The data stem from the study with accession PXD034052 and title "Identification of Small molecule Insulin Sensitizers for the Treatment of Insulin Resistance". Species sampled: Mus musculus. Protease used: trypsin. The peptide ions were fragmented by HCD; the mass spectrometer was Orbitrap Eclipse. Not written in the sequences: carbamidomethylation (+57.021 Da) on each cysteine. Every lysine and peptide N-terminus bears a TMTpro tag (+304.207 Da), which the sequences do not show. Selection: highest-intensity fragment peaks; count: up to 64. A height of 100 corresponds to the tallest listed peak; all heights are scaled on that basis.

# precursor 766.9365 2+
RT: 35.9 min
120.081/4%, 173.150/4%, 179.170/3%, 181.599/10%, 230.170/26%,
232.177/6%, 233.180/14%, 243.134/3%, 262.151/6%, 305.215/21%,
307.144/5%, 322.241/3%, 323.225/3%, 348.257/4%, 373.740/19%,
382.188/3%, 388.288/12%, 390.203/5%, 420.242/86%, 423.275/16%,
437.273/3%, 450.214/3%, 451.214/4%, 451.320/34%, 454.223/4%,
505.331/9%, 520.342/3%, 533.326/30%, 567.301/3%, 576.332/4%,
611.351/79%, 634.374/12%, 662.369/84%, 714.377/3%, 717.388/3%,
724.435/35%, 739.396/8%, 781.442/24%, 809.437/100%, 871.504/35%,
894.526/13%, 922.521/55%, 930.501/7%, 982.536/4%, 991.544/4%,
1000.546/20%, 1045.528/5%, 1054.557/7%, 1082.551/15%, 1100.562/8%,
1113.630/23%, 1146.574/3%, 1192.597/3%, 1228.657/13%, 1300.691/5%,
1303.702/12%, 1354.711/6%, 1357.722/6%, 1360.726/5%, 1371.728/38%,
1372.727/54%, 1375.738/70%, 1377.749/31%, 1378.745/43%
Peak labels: 809.437: b4 | 420.242: b1 | 662.369: b3 | 611.351: y2 | 922.521: b5 | 724.435: y3 | 871.504: y4 | 451.320: y1 | 533.326: b2 | 781.442: a4 | 1113.630: y6 | 305.215: intact tag | 1000.546: y5 | 1082.551: b6 | 894.526: a5 | 634.374: a3 | 505.331: a2 | 1054.557: a6 | 390.203: internal IEF | 982.536: y5-H2O | 120.081: F immonium | 243.134: internal IE
Rank 1: DIEFICK
Est. probability: 0.99
Error: +1.2 ppm | Matched intensity: 59% | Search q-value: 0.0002 | Source protein: T-complex protein 1 subunit delta (Cct4, P80315) | Residues: 332-338 | Taxon: Mus musculus